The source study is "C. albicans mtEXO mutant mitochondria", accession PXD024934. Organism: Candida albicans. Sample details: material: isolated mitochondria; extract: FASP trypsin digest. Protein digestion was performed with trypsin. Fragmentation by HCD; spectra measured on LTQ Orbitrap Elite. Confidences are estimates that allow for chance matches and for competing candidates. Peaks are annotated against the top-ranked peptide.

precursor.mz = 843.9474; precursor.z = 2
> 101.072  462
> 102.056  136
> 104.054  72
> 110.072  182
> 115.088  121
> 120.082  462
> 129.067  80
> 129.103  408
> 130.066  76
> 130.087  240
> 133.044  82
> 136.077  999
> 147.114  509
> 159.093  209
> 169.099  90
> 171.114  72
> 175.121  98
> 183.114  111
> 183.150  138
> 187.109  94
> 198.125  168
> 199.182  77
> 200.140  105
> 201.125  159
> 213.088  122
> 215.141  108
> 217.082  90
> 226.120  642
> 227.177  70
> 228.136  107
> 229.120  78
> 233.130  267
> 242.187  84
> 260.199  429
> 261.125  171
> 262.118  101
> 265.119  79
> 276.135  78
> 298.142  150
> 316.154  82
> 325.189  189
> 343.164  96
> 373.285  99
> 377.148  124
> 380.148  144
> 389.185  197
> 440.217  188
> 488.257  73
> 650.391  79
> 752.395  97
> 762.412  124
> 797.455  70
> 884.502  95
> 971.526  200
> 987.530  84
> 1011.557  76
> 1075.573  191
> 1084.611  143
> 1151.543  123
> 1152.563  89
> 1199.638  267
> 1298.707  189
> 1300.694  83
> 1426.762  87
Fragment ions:
- y1, 147.114
- y2, 260.199
- y3, 373.285
- y5, 650.391
- y6, 797.455
- y7, 884.502
- y8, 971.526
- y9, 1084.611
- y10, 1199.638
- y11, 1298.707
- y12, 1426.762
- y13(2+), 762.412
- b2, 261.125
- b3, 389.185
- b4, 488.257
- b10, 1151.543
- y1-H2O, 129.103
- y1-NH3, 130.087
- y2-H2O, 242.187
- a2, 233.130
- internal LS-H2O, 183.114
- internal PQ-CO, 198.125
- internal IL-CO, 199.182
- internal QV-CO, 200.140
- internal LS, 201.125
- internal PQ, 226.120
- internal IL, 227.177
- internal QV, 228.136
- internal DL, 229.120
- internal FN, 262.118
- internal DLS-H2O, 298.142
- internal DLS, 316.154
- internal PQV, 325.189
- internal QVD, 343.164
- internal PQVD, 440.217
- Q immonium, 101.072
- F immonium, 120.082
- Y immonium, 136.077
Peptide candidates:
- YPQVDLSSFNYILK [confident, 99%]
Modified residues: none; Error: +8.2 ppm; Share of listed intensity explained: 74%; Bonds covered: 13 of 13; Source protein: Syntaxin-binding protein (CAALFM_C406810CA, A0A1D8PMN4); Measured neutral mass: 1685.880 Da